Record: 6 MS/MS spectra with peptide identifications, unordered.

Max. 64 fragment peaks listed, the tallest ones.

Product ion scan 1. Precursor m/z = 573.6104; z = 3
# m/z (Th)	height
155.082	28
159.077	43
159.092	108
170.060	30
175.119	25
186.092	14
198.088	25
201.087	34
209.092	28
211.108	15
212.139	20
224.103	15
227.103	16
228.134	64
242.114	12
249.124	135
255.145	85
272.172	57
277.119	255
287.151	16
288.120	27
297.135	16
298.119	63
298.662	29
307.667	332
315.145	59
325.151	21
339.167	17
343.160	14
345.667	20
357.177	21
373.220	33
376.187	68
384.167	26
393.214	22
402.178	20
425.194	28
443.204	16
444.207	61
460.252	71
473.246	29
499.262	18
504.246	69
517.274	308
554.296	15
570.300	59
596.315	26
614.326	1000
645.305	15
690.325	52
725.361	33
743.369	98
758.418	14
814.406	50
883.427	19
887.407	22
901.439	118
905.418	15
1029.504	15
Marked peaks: y1 at 175.119; y2 at 272.172; y3 at 373.220; y4 at 460.252; y5 at 517.274; y6 at 614.326; y6^2 at 307.667; y7 at 743.369; y8 at 814.406; y9 at 901.439; y10 at 1029.504; b2 at 277.119; b3 at 376.187; b4 at 504.246; b5 at 690.325; b7 at 905.418; y2-17 at 255.145; y5-18 at 499.262; y6-18 at 596.315; y6-18^2 at 298.662; y7-18 at 725.361; y9-18 at 883.427; b7-18 at 887.407; a2 at 249.124; internal-PG at 155.082; internal-SA at 159.077; internal-AE at 201.087; internal-EP-18 at 209.092; internal-PGS-18 at 224.103; internal-EP at 227.103; internal-VQ at 228.134; internal-PGS at 242.114; internal-QW-28 at 287.151; internal-SAE at 288.120; internal-QW at 315.145; internal-EVQ-18 at 339.167; internal-PGST at 343.160; internal-EVQ at 357.177; internal-WQS-18 at 384.167; internal-WQS at 402.178; internal-QWQ at 443.204; imm(W) at 159.092
What it could be:
  FEVQWQSAEPGSTPR (0.99)

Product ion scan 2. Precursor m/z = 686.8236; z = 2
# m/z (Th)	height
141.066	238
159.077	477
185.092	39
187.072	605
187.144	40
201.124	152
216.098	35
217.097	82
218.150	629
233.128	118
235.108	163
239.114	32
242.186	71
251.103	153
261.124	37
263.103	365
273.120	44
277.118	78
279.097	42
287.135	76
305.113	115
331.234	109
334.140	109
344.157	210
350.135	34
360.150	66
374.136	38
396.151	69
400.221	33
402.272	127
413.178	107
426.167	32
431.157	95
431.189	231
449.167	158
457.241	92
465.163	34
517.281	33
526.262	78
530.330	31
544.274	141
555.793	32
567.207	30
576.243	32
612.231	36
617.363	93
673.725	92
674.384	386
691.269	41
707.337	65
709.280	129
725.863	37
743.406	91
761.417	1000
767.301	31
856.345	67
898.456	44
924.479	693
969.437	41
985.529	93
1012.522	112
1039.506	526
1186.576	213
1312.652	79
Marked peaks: y2 at 218.150; y3 at 331.234; y4 at 402.272; y5 at 530.330; y6 at 617.363; y7 at 674.384; y8 at 761.417; y9 at 924.479; y10 at 1039.506; y11 at 1186.576; b2 at 187.072; b3 at 334.140; b4 at 449.167; b5 at 612.231; y2-17 at 201.124; y8-18 at 743.406; b4-18 at 431.157; a2 at 159.077; internal-SQ at 216.098; internal-FD-28 at 235.108; internal-IK at 242.186; internal-YS at 251.103; internal-FD at 263.103; internal-GSQ at 273.120; internal-EF at 277.118; internal-DY at 279.097; internal-SQA at 287.135; internal-GSQA at 344.157; internal-SGSQ at 360.150; internal-SQAI at 400.221; internal-FDY at 426.167
What it could be:
  GEFDYSGSQAIKA (0.99)

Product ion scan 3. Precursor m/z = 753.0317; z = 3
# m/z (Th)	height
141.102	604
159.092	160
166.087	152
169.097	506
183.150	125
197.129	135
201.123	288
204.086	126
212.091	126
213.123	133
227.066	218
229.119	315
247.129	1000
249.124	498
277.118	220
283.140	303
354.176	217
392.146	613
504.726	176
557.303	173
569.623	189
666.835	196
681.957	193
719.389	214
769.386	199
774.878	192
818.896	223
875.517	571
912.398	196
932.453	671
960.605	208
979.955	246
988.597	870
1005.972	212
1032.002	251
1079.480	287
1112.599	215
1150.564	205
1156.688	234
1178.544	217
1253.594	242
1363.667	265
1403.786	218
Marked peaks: y2 at 247.129; b2 at 169.097; b7 at 769.386; b8 at 932.453; b9 at 1079.480; b10 at 1178.544; b12 at 1363.667; b14^2 at 774.878; b18^2 at 1005.972; y2-18 at 229.119; a2 at 141.102; a10 at 1150.564; internal-FED at 392.146
What it could be:
  APSEERVYM[+15.9949]VGKANSVFEDL (0.90)

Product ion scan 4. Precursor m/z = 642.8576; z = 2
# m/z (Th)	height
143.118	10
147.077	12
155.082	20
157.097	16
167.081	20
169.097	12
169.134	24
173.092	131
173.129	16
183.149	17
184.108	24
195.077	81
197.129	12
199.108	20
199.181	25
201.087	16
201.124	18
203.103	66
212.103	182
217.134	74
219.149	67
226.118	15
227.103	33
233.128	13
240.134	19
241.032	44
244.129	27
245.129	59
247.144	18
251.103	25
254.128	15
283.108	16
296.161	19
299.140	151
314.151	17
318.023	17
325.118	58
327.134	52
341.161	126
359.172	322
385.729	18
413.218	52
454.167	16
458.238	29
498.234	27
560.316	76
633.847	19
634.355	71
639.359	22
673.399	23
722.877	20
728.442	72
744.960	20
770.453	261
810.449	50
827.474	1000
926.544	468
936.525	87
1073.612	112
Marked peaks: y5 at 560.316; y6 at 673.399; y7 at 770.453; y7^2 at 385.729; y8 at 827.474; y9 at 926.544; y10 at 1073.612; b2 at 212.103; b3 at 359.172; b4 at 458.238; y8-17 at 810.449; b2-17 at 195.077; b3-18 at 341.161; b5-17 at 498.234; a2 at 184.108; precursor-18^2 at 633.847; internal-GP at 155.082; internal-VG at 157.097; internal-PF-28 at 217.134; internal-FV-28 at 219.149; internal-PF at 245.129; internal-FV at 247.144
What it could be:
  NPFVGPLTNRIG (0.99)

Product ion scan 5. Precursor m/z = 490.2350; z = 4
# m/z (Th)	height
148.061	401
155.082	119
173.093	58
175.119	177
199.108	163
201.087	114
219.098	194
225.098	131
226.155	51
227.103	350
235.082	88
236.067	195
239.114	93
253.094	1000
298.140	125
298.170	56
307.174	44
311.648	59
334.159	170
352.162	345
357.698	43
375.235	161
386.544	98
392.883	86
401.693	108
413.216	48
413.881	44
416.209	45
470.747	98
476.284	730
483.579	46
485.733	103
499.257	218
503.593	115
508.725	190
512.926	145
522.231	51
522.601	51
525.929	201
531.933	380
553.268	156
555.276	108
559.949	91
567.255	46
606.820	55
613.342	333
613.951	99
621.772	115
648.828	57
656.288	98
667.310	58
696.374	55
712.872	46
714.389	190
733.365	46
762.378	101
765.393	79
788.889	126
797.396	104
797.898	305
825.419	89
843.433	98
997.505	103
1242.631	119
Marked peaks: y1 at 175.119; y3 at 375.235; y4 at 476.284; y5 at 613.342; y5^2 at 307.174; y6 at 714.389; y6^2 at 357.698; y7 at 843.433; b3 at 416.209; b4 at 553.268; b5 at 667.310; b5^2 at 334.159; b8^2 at 508.725; y5-18^2 at 298.170; y6-18 at 696.374; y7-18 at 825.419; y7-18^2 at 413.216; precursor-18^4 at 485.733
What it could be:
  VC[+57.0215]RHNYEGVETHTSLR (0.90)

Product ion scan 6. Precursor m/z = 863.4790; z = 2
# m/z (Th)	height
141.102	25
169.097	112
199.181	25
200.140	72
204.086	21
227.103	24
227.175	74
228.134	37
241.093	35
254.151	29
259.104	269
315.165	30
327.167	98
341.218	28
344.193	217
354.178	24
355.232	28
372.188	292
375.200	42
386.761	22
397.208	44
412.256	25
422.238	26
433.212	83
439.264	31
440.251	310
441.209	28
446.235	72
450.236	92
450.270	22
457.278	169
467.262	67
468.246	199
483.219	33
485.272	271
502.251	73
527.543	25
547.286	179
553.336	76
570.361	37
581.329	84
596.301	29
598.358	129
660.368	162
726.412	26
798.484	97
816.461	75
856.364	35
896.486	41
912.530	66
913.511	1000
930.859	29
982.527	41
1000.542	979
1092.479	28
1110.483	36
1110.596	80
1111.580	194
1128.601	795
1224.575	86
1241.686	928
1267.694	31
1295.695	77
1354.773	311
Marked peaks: y3 at 375.200; y4 at 446.235; y5 at 547.286; y6 at 660.368; y8 at 816.461; y9 at 913.511; y10 at 1000.542; y11 at 1128.601; y12 at 1241.686; y13 at 1354.773; b3 at 259.104; b4 at 372.188; b5 at 485.272; b6 at 598.358; b7 at 726.412; y9-17 at 896.486; y10-18 at 982.527; y11-18 at 1110.596; y11-17 at 1111.580; b3-18 at 241.093; b4-18 at 354.178; b5-18 at 467.262; b5-17 at 468.246; b6-17 at 581.329; a4 at 344.193; a5 at 457.278; a6 at 570.361; internal-LL-28 at 199.181; internal-NL-28 at 200.140; internal-LL at 227.175; internal-NL at 228.134; internal-PGV at 254.151; internal-SNL at 315.165; internal-NLL at 341.218; internal-LLQ at 355.232
What it could be:
  GSNLLLQSPGVLTAARE (0.99)

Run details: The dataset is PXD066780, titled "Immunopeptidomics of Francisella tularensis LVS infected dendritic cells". Undigested sample; no protease applied. Measured on Q Exactive.